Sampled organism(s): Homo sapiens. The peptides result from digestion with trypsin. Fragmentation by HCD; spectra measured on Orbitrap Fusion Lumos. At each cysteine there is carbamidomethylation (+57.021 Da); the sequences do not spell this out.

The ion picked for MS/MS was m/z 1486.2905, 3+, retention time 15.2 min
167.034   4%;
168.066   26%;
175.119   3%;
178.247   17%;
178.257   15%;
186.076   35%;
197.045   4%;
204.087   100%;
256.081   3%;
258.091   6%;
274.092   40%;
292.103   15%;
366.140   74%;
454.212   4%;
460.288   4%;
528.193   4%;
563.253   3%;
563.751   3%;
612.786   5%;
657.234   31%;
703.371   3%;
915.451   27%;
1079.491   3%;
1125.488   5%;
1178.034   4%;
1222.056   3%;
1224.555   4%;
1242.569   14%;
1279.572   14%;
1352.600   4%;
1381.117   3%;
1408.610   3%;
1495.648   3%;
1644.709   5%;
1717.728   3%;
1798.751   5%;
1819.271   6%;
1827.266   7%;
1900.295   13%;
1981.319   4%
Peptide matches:
1) GLTFQQN(+2100.76)ASSM(+15.99)CVPDQDTAIR as its M+1 isotope (90%)
Molecular formula: C177H287N35O93S2
Monoisotopic mass: 4454.8246 Da
Explained intensity: 75%
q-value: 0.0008
Measured neutral mass: 4455.850 Da (M+1 peak)
Order not shown by the fragments: G1-A8, S10-V13, P14-D15, Q16-D17, T18-I20
Annotation: y1 (175.12), y4 (460.29), y6 (703.37), y8 (915.45), y12 (1408.61), y13 (1495.65), HexNAc-2H2O (168.07), HexNAc-H2O (186.08), HexNAc (204.09), NeuAc-H2O (274.09), NeuAc (292.10), HexHexNAc (366.14), Hex2HexNAc (528.19), HexHexNAcNeuAc (657.23), Y0++ (1178.03), Y1++ (1279.57), Y1+Fuc++ (1352.60), Y2++ (1381.12)